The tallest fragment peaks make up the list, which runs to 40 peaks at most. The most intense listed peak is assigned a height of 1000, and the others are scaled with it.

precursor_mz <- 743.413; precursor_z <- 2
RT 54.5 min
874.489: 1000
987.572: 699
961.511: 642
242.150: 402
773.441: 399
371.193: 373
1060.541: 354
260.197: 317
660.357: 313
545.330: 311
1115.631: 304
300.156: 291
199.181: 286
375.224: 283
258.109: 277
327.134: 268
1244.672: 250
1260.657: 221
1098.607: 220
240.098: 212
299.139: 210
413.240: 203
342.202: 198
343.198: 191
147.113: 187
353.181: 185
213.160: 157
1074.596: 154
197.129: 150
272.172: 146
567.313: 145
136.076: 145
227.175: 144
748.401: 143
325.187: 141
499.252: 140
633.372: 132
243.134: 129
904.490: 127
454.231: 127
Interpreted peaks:
mz,ion
147.113,y1
240.098,internal EQ-18
242.150,b3
243.134,internal IE
258.109,internal EQ
260.197,y2
300.156,internal GIE
343.198,a4
353.181,b4-18
371.193,b4
375.224,y3
499.252,b5
545.330,y5
660.357,y6
773.441,y7
874.489,y8
987.572,y9
1098.607,y10-17
1115.631,y10
1244.672,y11
Proposed sequence: AGIEQLTLDAVDLK, probability 99%
Theoretical neutral mass: 1484.8086 Da; Bonds covered: 10 of 13; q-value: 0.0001; Protein: Aminopeptidase N (ape2, P74527); Position in protein: 62-75; Species: Synechocystis sp.; Precursor neutral mass: 1484.811 Da

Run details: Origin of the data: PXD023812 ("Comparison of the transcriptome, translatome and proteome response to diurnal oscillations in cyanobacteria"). The material is from Synechocystis sp. PCC 6803 substr. GT-I. Sample conditions: strain: PCC 6803 substrain GT-I; material: cells; medium: BG-11; setting: turbidostat photobioreactor, artificial day-night light regime, 7% CO2. Peptides were generated by digestion with trypsin. These are HCD spectra acquired on Q Exactive HF.